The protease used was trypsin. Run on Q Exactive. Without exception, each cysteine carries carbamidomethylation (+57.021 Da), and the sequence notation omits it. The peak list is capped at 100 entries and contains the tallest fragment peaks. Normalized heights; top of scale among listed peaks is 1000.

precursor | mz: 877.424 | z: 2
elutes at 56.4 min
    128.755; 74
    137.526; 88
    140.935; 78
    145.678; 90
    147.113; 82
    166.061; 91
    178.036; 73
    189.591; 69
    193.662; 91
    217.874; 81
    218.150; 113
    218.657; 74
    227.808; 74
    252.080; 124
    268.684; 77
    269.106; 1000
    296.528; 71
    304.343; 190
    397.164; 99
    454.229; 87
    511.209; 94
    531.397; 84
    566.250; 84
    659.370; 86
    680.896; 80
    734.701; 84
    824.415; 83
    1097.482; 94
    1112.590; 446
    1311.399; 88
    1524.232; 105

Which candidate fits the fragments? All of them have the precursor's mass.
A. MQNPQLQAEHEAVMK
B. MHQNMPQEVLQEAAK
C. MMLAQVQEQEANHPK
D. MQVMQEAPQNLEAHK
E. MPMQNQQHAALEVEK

Choice B, MHQNMPQEVLQEAAK. Compare the matched b and y ions: 1 for A, 7 for B, 1 for C, 1 for D and 1 for E.

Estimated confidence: firm, 99%
Peaks accounted for: 147.113 y1 | 218.150 y2 | 269.106 b2 | 397.164 b3 | 454.229 internal PQEV | 511.209 b4 | 659.370 y6 | 1112.590 y10